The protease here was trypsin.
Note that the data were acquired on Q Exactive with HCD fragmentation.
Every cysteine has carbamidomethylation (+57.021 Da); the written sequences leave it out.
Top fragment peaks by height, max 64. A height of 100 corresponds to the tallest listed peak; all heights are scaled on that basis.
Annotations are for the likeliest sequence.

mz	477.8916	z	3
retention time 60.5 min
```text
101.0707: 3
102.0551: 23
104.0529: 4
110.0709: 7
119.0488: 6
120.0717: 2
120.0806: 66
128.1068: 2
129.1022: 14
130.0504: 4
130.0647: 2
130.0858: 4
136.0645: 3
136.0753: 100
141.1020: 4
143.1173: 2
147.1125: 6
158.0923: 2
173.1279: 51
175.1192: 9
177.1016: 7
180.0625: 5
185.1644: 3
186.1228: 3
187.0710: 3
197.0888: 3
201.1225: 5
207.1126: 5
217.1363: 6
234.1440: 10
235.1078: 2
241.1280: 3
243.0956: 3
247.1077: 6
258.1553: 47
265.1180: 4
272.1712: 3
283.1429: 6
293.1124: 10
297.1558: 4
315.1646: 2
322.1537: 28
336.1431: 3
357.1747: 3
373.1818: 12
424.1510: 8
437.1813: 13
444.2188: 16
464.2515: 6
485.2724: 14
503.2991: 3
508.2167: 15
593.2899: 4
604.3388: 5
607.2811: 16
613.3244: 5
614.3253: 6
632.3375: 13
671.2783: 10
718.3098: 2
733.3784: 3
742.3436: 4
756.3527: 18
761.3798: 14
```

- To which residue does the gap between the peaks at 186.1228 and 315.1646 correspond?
  The step is 129.0418; glutamate (E) has residue mass 129.0426 and matches it.

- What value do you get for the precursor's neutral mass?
  1430.653 Da, calculated as (m/z − 1.00728) × 3.

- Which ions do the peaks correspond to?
  102.0551: immonium E, 104.0529: immonium M, 120.0806: immonium F, 136.0753: immonium Y, 158.0923: y1-17, 175.1192: y1, 186.1228: b2, 187.0710: internal GE, 207.1126: internal YA-28, 235.1078: internal YA, 258.1553: y2-64, 265.1180: internal EY-28, 293.1124: internal EY, 297.1558: b3-18, 315.1646: b3, 322.1537: y2, 336.1431: y5^2+, 357.1747: internal GELG, 373.1818: y3-64, 437.1813: y3, 444.2188: y4-64, 485.2724: b5, 508.2167: y4, 604.3388: a6, 607.2811: y5-64, 614.3253: b6-18, 632.3375: b6, 671.2783: y5, 761.3798: b7

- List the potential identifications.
  KGELGFEYADM(+15.99)R
Certainty: 99%
Close rivals: none